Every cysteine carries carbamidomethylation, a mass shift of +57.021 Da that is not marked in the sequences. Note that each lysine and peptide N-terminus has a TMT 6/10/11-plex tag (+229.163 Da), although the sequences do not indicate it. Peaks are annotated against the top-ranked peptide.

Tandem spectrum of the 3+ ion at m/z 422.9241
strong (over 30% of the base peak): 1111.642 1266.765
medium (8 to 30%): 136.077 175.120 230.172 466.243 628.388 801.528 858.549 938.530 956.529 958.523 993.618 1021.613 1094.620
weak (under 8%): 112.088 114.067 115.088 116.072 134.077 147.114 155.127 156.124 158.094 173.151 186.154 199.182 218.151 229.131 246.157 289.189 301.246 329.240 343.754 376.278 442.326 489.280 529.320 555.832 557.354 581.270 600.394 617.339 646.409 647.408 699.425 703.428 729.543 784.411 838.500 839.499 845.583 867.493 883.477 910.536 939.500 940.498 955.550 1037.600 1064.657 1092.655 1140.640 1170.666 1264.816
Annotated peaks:
mz,ion
112.088,imm. R-NH3
136.077,imm. Y
158.094,y1-NH3
175.120,y1
229.131,y2-NH3
230.172,cleaved tag
246.157,y2
301.246,a1
329.240,b1
343.754,b2^2
466.243,y4
581.270,y5
801.528,b3
858.549,b4
938.530,y6
993.618,a5
1021.613,b5
1064.657,a6
1092.655,b6
1266.765,precursor
Putative peptide: VKDGYAR
Estimated probability: 99%
Chemical formula: C51[13C]8H97N13[15N]2O15
Calculated mass: 1265.7498 Da
Precursor mass error: +0.6 ppm
Bonds covered: 6 of 6
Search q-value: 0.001
Protein match: Large ribosomal subunit protein bL9 (rplI, Q0K9E8)
Protein positions: 21-27
Taxon: Cupriavidus necator
Stretches of unproven order: none

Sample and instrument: Biological source: Cupriavidus necator H16. Conditions of this sample: strain: H16; material: cells. The peptides come from proteins digested with trypsin. Measured on Q Exactive. Fragment m/z values are singly charged equivalents where a charge could be assigned, and as recorded otherwise.